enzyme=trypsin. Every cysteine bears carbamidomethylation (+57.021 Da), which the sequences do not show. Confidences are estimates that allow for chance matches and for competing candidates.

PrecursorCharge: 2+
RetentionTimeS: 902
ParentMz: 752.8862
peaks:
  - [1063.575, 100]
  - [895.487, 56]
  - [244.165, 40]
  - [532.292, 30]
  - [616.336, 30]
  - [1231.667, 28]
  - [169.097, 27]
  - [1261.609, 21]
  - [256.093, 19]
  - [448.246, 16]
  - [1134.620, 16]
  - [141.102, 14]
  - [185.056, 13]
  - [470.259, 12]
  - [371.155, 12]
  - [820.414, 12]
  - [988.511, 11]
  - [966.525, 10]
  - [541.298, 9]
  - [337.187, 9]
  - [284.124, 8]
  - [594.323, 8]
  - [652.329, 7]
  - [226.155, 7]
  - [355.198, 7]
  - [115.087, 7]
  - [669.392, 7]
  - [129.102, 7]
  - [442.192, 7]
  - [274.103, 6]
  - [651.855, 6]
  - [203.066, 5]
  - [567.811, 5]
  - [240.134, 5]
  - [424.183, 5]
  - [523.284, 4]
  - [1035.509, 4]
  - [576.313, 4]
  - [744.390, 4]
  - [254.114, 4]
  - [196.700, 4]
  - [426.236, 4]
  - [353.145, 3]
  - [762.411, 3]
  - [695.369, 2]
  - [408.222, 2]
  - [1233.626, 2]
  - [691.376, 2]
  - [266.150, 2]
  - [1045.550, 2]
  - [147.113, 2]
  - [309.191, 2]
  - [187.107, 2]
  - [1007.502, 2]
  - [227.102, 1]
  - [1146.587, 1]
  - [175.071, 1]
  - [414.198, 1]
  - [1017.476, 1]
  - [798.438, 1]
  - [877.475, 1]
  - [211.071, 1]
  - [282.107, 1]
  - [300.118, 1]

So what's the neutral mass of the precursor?
By the relation M = (m/z − 1.00728) × 2, M is 1503.758 Da.

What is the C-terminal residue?
K = lysine.

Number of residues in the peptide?
The peptide has 15 residues.

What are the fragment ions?
y10: 1063.575
y8: 895.487
y2: 244.165
y10 2+: 532.292
y12 2+: 616.336
y12: 1231.667
int(AP): 169.097
b13: 1261.609
b3-H2O: 256.093
y8 2+: 448.246
y11: 1134.620
int(AP-CO): 141.102
b2-H2O: 185.056
y4: 470.259
b4: 371.155
y9: 966.525
y5: 541.298
int(APAP): 337.187
int(PAPEKA): 594.323
int(PEKAPE): 652.329
y2-H2O: 226.155
y3-H2O: 355.198
y6: 669.392
y1-H2O: 129.102
b5: 442.192
b3: 274.103
y13 2+: 651.855
b2: 203.066
y11 2+: 567.811
int(APA): 240.134
b5-H2O: 424.183
y5-H2O: 523.284
b11: 1035.509
int(APEK): 426.236
b4-H2O: 353.145
y14 2+: 695.369
int(PAP): 266.150
y1: 147.113
int(PE): 227.102
a2: 175.071
a5: 414.198
y7: 798.438
y8-H2O: 877.475

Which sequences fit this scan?
DSAPAPAPEKAPEPK, 0.99